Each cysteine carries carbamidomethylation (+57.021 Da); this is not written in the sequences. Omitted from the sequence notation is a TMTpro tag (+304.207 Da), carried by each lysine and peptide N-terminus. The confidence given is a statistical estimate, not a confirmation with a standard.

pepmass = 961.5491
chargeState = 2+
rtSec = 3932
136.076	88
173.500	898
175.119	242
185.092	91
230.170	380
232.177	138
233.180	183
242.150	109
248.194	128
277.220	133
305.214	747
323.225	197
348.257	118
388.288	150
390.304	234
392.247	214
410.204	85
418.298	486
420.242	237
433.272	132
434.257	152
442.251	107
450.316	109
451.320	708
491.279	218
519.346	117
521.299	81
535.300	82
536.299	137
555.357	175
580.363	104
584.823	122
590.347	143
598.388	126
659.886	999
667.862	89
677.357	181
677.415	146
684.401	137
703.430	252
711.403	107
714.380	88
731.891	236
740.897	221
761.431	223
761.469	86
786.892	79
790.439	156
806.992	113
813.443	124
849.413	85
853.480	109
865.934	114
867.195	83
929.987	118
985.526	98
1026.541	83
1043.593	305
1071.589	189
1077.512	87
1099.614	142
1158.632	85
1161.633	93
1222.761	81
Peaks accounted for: 451.320 -> y1, 580.363 -> y2, 711.403 -> y3, 418.298 -> b1, 555.357 -> b2, 684.401 -> b3, 813.443 -> b4, 985.526 -> b6, 390.304 -> a1, 305.214 -> tag ion
Best match: IHEETALLMEK
Chance of being right: 0.99
Competing matches: none
Theoretical neutral mass: 1921.0840 Da
Error: -0.2 ppm
Explained intensity: 24%
Taxon: Rattus norvegicus
Measured neutral mass: 1921.084 Da
Order taken from the database: T5-A6

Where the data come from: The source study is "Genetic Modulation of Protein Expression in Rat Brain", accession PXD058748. The specimen is from Rattus norvegicus. Experimental condition: material: whole brain. The enzyme used for digestion was trypsin. Note that the data were acquired on Orbitrap Fusion with HCD fragmentation.